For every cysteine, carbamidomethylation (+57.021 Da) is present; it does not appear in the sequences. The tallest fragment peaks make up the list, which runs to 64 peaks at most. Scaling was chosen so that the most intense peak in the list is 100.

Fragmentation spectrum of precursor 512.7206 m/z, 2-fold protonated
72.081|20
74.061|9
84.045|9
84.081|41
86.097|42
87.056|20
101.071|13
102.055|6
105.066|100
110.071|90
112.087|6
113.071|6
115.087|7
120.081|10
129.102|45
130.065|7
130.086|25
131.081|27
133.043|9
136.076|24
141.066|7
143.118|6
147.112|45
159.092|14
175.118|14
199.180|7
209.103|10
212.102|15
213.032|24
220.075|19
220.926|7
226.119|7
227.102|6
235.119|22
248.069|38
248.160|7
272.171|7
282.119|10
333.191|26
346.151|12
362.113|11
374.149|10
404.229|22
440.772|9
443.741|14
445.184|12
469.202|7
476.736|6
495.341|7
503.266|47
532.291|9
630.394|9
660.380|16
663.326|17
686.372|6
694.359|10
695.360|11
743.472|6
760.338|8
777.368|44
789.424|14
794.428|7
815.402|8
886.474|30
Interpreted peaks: 84.045 (immonium Q-17), 84.081 (immonium K-17), 87.056 (immonium N), 101.071 (immonium Q), 129.102 (y1-18), 130.086 (y1-17), 133.043 (immonium C(cam)), 147.112 (y1), 159.092 (immonium W), 220.075 (a2), 248.069 (b2), 333.191 (y2), 362.113 (b3), 374.149 (internal-NMQ), 404.229 (y3), 445.184 (internal-NMQA), 469.202 (y7(2+)), 532.291 (y4), 663.326 (y5), 760.338 (y6-17), 777.368 (y6)
Sequence: SCNMQAWK (99%)
Modified residues: only the fixed ones | Chemical formula: C42H65N13O13S2 | Error: +0.0 ppm | Intensity explained: 38% | Bonds covered: 7 of 7 | Observed mass: 1023.427 Da | Residues the ladder does not order: none

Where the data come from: Species listed for the study: Homo sapiens and Mus musculus. Enzyme used for proteolysis: trypsin. These spectra were measured on Q Exactive.